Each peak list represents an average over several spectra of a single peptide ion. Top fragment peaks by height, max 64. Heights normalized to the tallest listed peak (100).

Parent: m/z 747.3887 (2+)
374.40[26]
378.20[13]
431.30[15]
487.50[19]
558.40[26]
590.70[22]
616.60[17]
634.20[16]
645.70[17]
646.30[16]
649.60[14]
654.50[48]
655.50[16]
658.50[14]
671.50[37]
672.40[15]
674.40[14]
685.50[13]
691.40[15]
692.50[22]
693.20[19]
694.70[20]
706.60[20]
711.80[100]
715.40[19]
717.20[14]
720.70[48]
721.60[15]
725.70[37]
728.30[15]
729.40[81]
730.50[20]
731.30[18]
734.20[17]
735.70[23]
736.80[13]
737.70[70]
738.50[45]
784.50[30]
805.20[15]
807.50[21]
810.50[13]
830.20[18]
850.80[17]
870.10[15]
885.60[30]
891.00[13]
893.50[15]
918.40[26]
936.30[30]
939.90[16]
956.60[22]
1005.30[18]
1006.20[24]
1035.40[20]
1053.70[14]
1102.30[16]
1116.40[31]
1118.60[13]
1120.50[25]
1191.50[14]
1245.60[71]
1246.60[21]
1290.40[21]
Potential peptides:
* TM[Oxidation]EC[Carbamidomethyl]ATLIALAVGK [0.99]
PTMs: oxidation on M2 and carbamidomethylation on C4; Chemical formula: C63H112N16O21S2; Calculated mass: 1492.7629 Da; Share of listed intensity explained: 29%; Bonds covered: 10 of 13; Protein's organism: Schizosaccharomyces pombe; Order not shown by the fragments: T1-M2, V12-K14
Fragment matches:
y4	374.40
y5	487.50
y6	558.40
y7	671.50
y8	784.50
y9	885.60
y10	956.60
y11	1116.40
y12	1245.60
b3	378.20
b8	936.30
b10	1120.50
b11	1191.50
b7-H2O	805.20
b8-H2O	918.40
y7 M+1	672.40
y12 M+1	1246.60

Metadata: Taxonomy: Schizosaccharomyces pombe. The data were collected using CID fragmentation. Low-resolution MS/MS; allow 0.5 m/z on fragment masses.